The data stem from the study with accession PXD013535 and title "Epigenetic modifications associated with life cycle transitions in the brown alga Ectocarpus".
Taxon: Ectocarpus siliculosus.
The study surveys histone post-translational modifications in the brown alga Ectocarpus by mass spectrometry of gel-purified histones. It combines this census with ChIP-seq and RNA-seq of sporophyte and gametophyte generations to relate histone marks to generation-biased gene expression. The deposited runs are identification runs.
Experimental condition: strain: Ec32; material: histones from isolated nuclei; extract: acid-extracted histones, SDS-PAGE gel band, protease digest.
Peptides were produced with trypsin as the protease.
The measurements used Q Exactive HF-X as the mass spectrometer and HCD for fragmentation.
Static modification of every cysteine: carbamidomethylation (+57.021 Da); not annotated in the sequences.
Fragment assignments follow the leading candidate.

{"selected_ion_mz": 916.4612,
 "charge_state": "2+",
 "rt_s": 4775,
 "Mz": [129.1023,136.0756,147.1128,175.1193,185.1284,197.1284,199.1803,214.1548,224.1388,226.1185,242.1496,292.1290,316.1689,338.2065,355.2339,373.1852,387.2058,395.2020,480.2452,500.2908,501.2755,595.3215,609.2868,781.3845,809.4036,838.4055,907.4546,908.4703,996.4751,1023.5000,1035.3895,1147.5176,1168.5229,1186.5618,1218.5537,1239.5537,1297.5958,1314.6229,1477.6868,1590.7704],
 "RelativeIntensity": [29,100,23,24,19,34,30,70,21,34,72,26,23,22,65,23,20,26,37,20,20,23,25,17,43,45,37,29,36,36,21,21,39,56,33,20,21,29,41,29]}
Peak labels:
  136.0756 Imm-Y
  242.1496 b2
  214.1548 a2
  355.2339 b3
  1186.5618 y10
  1477.6868 y12
  480.2452 y4
  907.4546 precursor-18^2
  908.4703 y8
  1314.6229 y11
  129.1023 y1-18
  1590.7704 y13
  292.1290 int. YQ
  609.2868 y5
  147.1128 y1
  338.2065 b3-17
  1297.5958 y11-17
  224.1388 b2-18
  500.2908 b4-18
  501.2755 b4-17
Call: QLLYQYDVSLEGFEK
Est. probability: 99%
Molecular formula: C85H126N18O27
Explained intensity: 58%
Backbone bonds with an ion: 8 of 14
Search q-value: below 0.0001
Protein's organism: Ectocarpus siliculosus
Neutral mass: 1830.908 Da
Order taken from the database: Q1-L2, Y6-D7, V8-L10, G12-E14